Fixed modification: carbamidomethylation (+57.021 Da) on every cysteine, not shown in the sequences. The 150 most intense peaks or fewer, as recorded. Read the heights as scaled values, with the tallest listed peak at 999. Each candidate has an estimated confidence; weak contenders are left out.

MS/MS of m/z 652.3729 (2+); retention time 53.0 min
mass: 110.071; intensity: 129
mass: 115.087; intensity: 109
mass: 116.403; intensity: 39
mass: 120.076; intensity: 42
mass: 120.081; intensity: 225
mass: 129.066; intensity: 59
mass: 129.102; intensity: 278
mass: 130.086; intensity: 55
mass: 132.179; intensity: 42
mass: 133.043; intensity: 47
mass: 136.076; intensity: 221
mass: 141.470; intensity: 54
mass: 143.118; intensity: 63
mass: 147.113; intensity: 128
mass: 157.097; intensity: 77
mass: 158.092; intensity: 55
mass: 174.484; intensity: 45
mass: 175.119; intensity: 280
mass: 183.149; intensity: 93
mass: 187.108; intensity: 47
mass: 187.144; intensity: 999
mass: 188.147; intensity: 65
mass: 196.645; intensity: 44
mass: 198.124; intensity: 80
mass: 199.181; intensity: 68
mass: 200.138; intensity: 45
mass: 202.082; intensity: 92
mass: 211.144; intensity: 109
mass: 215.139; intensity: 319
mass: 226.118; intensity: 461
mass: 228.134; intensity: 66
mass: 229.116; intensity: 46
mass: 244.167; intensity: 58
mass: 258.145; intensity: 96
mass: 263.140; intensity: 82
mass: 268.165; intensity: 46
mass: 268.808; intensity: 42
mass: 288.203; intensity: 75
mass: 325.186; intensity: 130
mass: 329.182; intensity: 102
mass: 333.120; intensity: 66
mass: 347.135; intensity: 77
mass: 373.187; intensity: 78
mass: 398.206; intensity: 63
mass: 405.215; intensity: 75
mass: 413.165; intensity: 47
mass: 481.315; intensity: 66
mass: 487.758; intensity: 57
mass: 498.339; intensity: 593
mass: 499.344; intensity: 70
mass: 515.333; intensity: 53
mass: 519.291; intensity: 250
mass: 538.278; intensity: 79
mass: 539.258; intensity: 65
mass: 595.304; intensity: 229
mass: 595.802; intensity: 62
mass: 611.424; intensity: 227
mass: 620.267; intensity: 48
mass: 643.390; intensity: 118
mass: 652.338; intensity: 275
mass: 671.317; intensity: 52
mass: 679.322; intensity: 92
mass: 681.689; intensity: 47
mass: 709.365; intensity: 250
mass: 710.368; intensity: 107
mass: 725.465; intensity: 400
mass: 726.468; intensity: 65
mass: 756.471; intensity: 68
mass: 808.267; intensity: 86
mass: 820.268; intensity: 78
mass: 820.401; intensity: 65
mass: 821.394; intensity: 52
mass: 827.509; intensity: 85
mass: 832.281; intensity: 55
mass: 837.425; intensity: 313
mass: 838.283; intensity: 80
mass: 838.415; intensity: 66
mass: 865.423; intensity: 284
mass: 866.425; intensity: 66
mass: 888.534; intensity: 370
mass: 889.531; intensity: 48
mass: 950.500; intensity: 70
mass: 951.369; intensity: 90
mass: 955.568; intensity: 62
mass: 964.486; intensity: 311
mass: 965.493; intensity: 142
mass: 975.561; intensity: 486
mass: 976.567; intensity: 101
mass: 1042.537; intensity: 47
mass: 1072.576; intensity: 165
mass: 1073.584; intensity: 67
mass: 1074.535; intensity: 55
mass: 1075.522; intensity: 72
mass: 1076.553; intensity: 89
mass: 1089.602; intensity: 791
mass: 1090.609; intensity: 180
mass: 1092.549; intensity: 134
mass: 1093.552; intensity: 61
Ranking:
1. TLNSYNLPILR - 0.99
Calculated monoisotopic mass: 1302.7296 Da; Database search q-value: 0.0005; Residues whose order the peaks leave open: T1-L2, P8-I9
Labelled peaks: 136.08 [immonium Y] | 158.09 [y1-NH3] | 175.12 [y1] | 183.15 [int. LP-CO] | 187.14 [a2] | 188.15 [a2 M+1] | 200.14 [int. LN-CO] | 202.08 [int. NS] | 211.14 [int. LP] | 215.14 [b2] | 228.13 [int. LN] | 288.20 [y2] | 325.19 [int. NLP] | 329.18 [b3] | 398.21 [b4-H2O] | 481.32 [y4-NH3] | 498.34 [y4] | 499.34 [y4 M+1] | 611.42 [y5] | 725.47 [y6] | 726.47 [y6 M+1] | 888.53 [y7] | 889.53 [y7 M+1] | 975.56 [y8] | 976.57 [y8 M+1] | 1072.58 [y9-NH3] | 1073.58 [y9-NH3 M+1] | 1089.60 [y9] | 1090.61 [y9 M+1]

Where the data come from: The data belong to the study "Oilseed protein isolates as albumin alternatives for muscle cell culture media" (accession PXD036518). Conditions of this sample: organism: Brassica napus; material: rapeseed protein isolate; extract: alkaline extraction, acid precipitation, soluble at pH 7.2, ultrafiltration 3 kDa. Proteolytic enzyme: trypsin. Spectra were acquired by HCD fragmentation; the instrument was Orbitrap Exploris 480.